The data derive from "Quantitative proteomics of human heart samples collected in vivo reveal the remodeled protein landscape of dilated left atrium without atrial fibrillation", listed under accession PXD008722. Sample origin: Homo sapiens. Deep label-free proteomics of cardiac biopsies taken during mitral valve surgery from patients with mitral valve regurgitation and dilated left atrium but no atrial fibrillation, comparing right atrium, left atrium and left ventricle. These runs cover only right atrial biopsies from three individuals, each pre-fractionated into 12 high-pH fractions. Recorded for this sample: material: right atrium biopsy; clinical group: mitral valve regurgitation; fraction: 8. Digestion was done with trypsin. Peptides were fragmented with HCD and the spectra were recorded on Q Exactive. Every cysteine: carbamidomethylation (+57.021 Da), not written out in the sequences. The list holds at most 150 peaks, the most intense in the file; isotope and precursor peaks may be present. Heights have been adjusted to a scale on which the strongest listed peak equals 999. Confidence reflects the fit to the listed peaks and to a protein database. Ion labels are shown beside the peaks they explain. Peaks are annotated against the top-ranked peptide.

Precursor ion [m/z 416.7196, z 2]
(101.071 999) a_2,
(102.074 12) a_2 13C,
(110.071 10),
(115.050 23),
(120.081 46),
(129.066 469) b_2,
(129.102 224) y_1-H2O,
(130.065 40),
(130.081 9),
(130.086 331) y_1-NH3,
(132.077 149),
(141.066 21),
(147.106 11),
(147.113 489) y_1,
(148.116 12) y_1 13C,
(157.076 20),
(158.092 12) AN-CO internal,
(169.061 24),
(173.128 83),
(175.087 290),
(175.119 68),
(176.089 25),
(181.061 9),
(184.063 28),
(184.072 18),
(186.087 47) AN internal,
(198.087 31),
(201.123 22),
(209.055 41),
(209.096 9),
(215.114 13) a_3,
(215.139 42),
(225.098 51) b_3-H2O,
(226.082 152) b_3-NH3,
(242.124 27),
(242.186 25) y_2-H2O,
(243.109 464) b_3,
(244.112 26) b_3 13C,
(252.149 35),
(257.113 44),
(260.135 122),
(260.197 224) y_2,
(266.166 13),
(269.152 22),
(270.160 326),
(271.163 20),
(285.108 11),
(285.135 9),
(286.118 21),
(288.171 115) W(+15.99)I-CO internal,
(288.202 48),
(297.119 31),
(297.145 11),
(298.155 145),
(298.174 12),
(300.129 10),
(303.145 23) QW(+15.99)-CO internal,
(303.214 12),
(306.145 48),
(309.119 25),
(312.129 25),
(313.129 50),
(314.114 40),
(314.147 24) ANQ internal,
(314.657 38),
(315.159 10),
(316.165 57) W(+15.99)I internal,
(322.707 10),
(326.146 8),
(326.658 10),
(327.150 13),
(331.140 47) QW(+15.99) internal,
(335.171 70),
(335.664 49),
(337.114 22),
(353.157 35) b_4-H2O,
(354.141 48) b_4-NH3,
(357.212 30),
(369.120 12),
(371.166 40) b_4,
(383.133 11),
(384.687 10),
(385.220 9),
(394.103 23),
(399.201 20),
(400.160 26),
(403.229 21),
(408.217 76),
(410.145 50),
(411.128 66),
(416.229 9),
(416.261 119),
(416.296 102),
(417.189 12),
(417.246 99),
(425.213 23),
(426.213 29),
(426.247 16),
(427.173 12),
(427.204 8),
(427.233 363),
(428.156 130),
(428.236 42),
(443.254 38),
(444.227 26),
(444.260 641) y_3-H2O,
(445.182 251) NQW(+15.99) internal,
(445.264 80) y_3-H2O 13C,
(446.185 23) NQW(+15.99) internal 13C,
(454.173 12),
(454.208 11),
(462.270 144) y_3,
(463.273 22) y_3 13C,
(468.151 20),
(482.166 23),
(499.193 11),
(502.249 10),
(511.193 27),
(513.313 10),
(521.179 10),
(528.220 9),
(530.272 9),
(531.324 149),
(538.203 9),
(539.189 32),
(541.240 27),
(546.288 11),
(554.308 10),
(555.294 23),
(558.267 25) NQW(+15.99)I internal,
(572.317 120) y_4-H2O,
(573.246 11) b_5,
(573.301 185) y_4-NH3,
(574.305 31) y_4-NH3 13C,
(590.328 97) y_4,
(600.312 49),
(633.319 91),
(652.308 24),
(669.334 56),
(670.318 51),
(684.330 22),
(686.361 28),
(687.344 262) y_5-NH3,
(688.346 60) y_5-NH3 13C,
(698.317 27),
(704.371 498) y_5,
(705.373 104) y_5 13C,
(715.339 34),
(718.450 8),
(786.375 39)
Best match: GANQW(+15.99)IK (confidence 0.90)
Formula: C37H57N11O11 | Precursor mass error: +0.9 ppm | Share of listed intensity explained: 59% | Backbone bonds with an ion: 5 of 6 | Protein: Pyruvate dehydrogenase E1 component subunit alpha, somatic form, mitochondrial (PDHA1, P08559) | Protein's organism: Homo sapiens | Order not shown by the fragments: G1-A2